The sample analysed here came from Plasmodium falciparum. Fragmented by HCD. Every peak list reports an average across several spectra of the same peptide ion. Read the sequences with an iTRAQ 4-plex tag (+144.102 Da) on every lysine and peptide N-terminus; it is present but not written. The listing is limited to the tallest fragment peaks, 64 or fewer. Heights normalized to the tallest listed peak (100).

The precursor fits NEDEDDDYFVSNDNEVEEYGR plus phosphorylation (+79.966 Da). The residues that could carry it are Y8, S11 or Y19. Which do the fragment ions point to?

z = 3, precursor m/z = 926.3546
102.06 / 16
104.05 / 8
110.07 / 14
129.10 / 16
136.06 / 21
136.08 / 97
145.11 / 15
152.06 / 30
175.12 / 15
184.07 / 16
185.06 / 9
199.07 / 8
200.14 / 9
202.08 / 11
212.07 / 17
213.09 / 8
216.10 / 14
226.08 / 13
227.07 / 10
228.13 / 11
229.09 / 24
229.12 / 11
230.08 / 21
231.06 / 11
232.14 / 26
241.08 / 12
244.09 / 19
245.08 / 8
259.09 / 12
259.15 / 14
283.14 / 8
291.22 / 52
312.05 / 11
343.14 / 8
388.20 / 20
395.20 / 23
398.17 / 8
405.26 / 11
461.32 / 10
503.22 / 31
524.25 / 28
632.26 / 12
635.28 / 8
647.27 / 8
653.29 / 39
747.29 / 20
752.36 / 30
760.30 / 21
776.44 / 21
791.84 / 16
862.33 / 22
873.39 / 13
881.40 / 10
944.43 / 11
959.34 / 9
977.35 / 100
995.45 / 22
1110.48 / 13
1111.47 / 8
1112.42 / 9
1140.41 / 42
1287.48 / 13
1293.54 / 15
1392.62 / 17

b8 at 1140.41 and b9 at 1287.48 can be explained by S11 but not by Y8. For y4 at 524.25, y5 at 653.29 and y6 at 752.36, S11 gives a match and placement on Y19 gives none. site: S11 | peptide: NEDEDDDYFVS(ph)NDNEVEEYGR.

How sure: 0.99
Fragment matches: y1 +R at 175.12, y2 +G at 232.14, y3 +Y at 395.20, y4 +E at 524.25, y5 +E at 653.29, y6 +V at 752.36, y7 +E at 881.40, y8 +N at 995.45, y9 +D at 1110.48, b1 +N at 259.15, b2 +E at 388.20, b3 +D at 503.22, b4 +E at 632.26, b5 +D at 747.29, b6 +D at 862.33, b7 +D at 977.35, b8 +Y at 1140.41, b9 +F at 1287.48, y5-H2O at 635.28, y11-H3PO4 at 1293.54, y12-H3PO4 at 1392.62, b7-H2O at 959.34, a8 at 1112.42, internal ND-CO at 202.08, internal NE-CO at 216.10, internal NE-H2O at 226.08, internal ED-H2O at 227.07, internal EV at 229.12, internal ND at 230.08, internal DD at 231.06, internal EE-H2O at 241.08, internal NE at 244.09, internal ED at 245.08, internal EE at 259.09, imm(E) at 102.06, imm(Y) at 136.08, tag ion at 145.11, y9 M+1 at 1111.47